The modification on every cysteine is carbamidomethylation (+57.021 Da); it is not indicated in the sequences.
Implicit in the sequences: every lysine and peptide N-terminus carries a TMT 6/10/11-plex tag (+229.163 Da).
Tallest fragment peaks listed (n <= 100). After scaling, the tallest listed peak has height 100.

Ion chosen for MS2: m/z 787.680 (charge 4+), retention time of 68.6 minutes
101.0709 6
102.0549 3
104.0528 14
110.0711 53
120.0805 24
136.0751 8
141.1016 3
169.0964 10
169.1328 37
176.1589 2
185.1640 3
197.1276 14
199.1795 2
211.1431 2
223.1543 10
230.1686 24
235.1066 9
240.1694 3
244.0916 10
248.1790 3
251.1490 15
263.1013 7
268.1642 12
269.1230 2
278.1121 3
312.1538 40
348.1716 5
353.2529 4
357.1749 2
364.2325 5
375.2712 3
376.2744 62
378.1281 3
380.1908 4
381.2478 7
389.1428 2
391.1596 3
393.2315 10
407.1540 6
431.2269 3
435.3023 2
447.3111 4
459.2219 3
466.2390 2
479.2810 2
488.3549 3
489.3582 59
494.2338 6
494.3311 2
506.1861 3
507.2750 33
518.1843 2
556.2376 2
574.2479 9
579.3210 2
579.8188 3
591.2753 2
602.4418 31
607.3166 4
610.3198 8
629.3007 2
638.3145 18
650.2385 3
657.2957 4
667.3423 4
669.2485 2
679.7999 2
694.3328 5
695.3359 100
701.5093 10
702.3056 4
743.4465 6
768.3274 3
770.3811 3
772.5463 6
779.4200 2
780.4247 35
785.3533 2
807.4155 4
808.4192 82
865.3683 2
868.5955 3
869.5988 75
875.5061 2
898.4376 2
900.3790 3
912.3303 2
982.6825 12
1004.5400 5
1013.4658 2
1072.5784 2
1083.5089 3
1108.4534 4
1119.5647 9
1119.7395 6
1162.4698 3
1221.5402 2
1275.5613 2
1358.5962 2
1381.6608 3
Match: YNMGLPVDFDQYNELHLPAVILK [0.99]
Formula: C141[13C]8H229N31[15N]2O39S | Calculated monoisotopic mass: 3146.6880 Da | Backbone bonds with an ion: 16 of 22 | Residues whose order the peaks leave open: P6-V7, F9-D10, Q11-L15
Explained peaks: [(101.0709, "Imm-Q"), (102.0549, "Imm-E"), (104.0528, "Imm-M"), (110.0711, "Imm-H"), (120.0805, "Imm-F"), (136.0751, "Imm-Y"), (141.1016, "internal PA-CO"), (169.0964, "internal PA"), (169.1328, "internal PV-CO"), (197.1276, "internal PV"), (211.1431, "internal LP"), (223.1543, "internal LH-CO"), (230.1686, "cleaved tag"), (235.1066, "internal DF-CO"), (244.0916, "internal DQ"), (251.1490, "internal LH"), (263.1013, "internal DF"), (268.1642, "internal GLP"), (278.1121, "internal YN"), (312.1538, "internal PVD"), (357.1749, "internal NEL"), (364.2325, "internal LHL"), (376.2744, "y(1)"), (378.1281, "internal DFD"), (380.1908, "internal ELH"), (381.2478, "internal LPAV"), (391.1596, "internal FDQ"), (393.2315, "b(1)"), (407.1540, "internal DQY"), (435.3023, "y(6)^2"), (459.2219, "internal PVDF"), (479.2810, "a(2)"), (489.3582, "y(2)"), (494.2338, "internal NELH"), (494.3311, "internal PAVIL"), (506.1861, "internal DFDQ"), (507.2750, "b(2)"), (574.2479, "internal PVDFD"), (602.4418, "y(3)"), (610.3198, "a(3)"), (638.3145, "b(3)"), (667.3423, "a(4)"), (695.3359, "b(4)"), (701.5093, "y(4)"), (702.3056, "internal PVDFDQ"), (772.5463, "y(5)"), (780.4247, "a(5)"), (808.4192, "b(5)"), (869.5988, "y(6)"), (875.5061, "y(13)-NH3^2"), (982.6825, "y(7)"), (1004.5400, "b(7)"), (1072.5784, "y(16)^2"), (1083.5089, "b(16)^2"), (1119.5647, "b(8)"), (1119.7395, "y(8)"), (1381.6608, "b(10)")]

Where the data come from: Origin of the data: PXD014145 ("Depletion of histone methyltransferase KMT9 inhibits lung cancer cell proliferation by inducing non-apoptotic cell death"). Sample species: Homo sapiens. Digestion protease: trypsin. Measured on Q Exactive (HCD).